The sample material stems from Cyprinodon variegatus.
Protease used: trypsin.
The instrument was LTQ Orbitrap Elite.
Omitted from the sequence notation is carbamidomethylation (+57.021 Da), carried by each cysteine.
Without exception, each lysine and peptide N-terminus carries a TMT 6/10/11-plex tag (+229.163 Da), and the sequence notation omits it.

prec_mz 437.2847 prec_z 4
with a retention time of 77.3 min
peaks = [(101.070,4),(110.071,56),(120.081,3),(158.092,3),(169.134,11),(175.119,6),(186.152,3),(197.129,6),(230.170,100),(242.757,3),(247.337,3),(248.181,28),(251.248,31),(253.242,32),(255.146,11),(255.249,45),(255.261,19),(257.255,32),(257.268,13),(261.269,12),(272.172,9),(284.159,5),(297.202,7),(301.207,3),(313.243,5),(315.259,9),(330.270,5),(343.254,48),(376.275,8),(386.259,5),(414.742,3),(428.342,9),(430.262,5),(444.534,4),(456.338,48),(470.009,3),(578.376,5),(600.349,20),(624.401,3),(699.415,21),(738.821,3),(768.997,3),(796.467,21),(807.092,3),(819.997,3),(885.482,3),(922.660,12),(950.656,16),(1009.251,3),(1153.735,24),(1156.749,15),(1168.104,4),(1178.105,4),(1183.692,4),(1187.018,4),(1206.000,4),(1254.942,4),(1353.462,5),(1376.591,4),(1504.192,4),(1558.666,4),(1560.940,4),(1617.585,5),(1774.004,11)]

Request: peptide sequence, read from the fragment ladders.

The precursor appears at m/z 437.2847 with charge 4+; its neutral mass is 1745.110 Da.

y series from the C-terminal end, starting value H2O + H+ (19.018):
y1 175.119: +156.101 = R
y2 272.172: +97.053 = P
y 600.349: +328.177 = an unread stretch
y 699.415: +99.066 = V
y 796.467: +97.052 = P
y 1153.735: +357.268 = K(+229.16)
What remains between the final y ion and the whole peptide (MH+)? 592.38 = an unread stretch

Reading the b ions from the N-terminus, with a proton (1.007) as the start:
b1 343.254: +342.247 = L/I with the terminal +229.16
b2 456.338: +113.084 = L/I
b4 950.656: +494.318 = a gap that may be H + K(+229.16) (this step gives no order)

Between the cleavages of b 456.338 and y 1153.735, by the precursor mass: 137.05 = H

From these steps alone: LLHKPV(328.177 Da)PR. I and L are not distinguished.

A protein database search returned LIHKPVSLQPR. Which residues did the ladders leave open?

- SLQ: calculated 328.175, observed 328.177
The peptide's calculated mass is 1745.108 Da.

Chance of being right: 0.99
Matched peaks: 230.17 intact tag, 110.07 imm H, 456.34 b2, 343.25 b1, 1153.74 y8, 699.42 y6, 796.47 y7, 600.35 y5, 950.66 b4, 922.66 a4, 255.15 y2-NH3, 272.17 y2, 428.34 a2, 315.26 a1, 297.20 b3++, 175.12 y1, 284.16 int(PVS), 101.07 imm Q, 158.09 y1-NH3